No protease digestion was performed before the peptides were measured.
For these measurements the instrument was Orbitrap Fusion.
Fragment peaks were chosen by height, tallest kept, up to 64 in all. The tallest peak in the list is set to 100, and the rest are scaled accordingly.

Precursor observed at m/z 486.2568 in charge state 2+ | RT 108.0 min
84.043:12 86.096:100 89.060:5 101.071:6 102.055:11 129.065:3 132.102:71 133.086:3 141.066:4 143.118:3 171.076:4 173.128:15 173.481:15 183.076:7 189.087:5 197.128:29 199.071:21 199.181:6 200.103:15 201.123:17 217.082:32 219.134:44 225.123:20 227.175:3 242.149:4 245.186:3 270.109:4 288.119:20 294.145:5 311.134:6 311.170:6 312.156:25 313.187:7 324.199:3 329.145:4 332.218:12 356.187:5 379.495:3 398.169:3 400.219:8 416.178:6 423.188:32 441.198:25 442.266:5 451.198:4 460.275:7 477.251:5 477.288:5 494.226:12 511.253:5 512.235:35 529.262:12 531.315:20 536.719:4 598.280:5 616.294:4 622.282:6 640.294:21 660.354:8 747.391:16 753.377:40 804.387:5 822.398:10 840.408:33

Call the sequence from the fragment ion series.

Precursor: m/z 486.2568; charge: 2+; neutral mass: 970.499 Da.

y ions, from the C-terminus, starting at water plus a proton (19.018):
y1 132.102: +113.084 = L/I
y2 219.134: +87.032 = S
y3 332.218: +113.084 = L/I
y4 460.275: +128.057 = Q
y5 531.315: +71.040 = A
y6 660.354: +129.039 = E
y7 747.391: +87.037 = S
How far from the last y ion to MH+? 224.12 = residues not identified by this step

Stepping through the b ions from the N-terminus, beginning from a proton (1.007):
b 225.123: +224.116 = residues not identified by this step
b 312.156: +87.033 = S
b 441.198: +129.042 = E
b 512.235: +71.037 = A
b 640.294: +128.059 = Q
b 753.377: +113.083 = L/I
b 840.408: +87.031 = S
Whole peptide (MH+, less water) minus the last b ion: 113.09 = L/I

What the steps support is [224.116]SEAQLSL; they leave the rest open. L stands for leucine or isoleucine, which have the same mass.

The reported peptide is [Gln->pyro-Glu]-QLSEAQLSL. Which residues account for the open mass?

224.116 = [Gln->pyro-Glu]-QL (calculated 224.116)
Whole peptide: calculated 970.497 Da, measured 970.499.

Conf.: 99%
Fragment matches: 84.043 [a1]; 86.096 [L/I immonium]; 101.071 [Q immonium]; 102.055 [E immonium]; 132.102 [y1]; 189.087 [int SE-CO]; 197.128 [a2]; 199.071 [int SE-H2O]; 200.103 [int AQ]; 201.123 [y2-H2O]; 217.082 [int SE]; 219.134 [y2]; 225.123 [b2]; 242.149 [int QL]; 270.109 [int SEA-H2O]; 288.119 [int SEA]; 294.145 [b3-H2O]; 311.134 [int EAQ-H2O]; 312.156 [b3]; 313.187 [int AQL]; 329.145 [int EAQ]; 332.218 [y3]; 400.219 [int AQLS]; 416.178 [int SEAQ]; 423.188 [b4-H2O]; 441.198 [b4]; 442.266 [y4-H2O]; 460.275 [y4]; 477.251 [precursor-H2O²⁺]; 494.226 [b5-H2O]; 512.235 [b5]; 531.315 [y5]; 622.282 [b6-H2O]; 640.294 [b6]; 660.354 [y6]; 747.391 [y7]; 753.377 [b7]; 822.398 [b8-H2O]; 840.408 [b8]